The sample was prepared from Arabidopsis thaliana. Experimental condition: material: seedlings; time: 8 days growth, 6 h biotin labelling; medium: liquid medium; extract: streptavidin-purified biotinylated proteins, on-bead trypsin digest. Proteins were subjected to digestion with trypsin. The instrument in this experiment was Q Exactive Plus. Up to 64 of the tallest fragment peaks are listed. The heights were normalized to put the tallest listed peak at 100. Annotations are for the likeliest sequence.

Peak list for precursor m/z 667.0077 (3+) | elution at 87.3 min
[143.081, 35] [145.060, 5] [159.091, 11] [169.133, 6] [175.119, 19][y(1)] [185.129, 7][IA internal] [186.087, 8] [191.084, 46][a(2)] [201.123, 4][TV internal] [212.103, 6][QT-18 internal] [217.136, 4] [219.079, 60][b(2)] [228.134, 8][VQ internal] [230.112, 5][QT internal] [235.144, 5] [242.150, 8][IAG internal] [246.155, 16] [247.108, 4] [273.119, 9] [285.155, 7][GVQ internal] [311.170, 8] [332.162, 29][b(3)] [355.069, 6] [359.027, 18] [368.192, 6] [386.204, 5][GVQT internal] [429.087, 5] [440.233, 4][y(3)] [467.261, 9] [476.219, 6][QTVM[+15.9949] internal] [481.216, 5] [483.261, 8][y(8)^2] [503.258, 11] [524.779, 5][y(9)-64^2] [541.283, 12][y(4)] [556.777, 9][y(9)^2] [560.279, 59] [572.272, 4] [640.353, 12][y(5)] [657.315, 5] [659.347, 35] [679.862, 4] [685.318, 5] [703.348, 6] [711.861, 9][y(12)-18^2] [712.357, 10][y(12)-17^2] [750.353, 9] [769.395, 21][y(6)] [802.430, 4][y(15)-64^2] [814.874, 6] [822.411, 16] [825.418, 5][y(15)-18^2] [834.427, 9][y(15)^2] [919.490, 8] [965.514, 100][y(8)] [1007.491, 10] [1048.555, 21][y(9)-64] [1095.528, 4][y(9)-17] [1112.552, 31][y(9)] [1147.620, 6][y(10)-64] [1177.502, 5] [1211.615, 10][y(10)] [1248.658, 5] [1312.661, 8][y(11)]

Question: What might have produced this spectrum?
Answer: SMIAGVQTVM[+15.9949]PVEVTQHR
Match confidence: 0.99